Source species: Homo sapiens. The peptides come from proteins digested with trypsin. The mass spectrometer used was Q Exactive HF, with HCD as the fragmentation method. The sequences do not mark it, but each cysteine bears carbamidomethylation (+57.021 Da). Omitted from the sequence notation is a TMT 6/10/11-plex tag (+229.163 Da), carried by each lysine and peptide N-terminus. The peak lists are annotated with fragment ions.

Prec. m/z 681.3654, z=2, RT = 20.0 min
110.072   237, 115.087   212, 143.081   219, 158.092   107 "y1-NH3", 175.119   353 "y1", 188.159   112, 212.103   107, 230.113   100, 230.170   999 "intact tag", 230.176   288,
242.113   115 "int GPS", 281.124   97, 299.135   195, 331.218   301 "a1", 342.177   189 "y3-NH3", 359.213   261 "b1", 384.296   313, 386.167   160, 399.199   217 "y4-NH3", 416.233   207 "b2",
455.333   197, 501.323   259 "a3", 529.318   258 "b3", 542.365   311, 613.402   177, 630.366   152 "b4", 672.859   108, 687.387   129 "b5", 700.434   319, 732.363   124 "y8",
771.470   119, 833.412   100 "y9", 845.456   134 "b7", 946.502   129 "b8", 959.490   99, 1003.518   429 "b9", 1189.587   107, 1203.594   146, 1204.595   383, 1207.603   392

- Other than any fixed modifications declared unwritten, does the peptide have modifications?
  No modification to report.

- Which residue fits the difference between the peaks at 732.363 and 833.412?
  A gap of 101.049 fits threonine (T), residue mass 101.048.

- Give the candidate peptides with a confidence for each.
  EGLTGTGTGPSR
Certainty: 0.99

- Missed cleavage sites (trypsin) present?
  There are none.

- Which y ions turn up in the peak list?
  y1, y8 and y9.

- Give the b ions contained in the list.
  b1, b2, b3, b4, b5, b7, b8 and b9.

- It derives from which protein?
  DnaJ homolog subfamily B member 2 (DNAJB2, P25686), residues 71 to 82.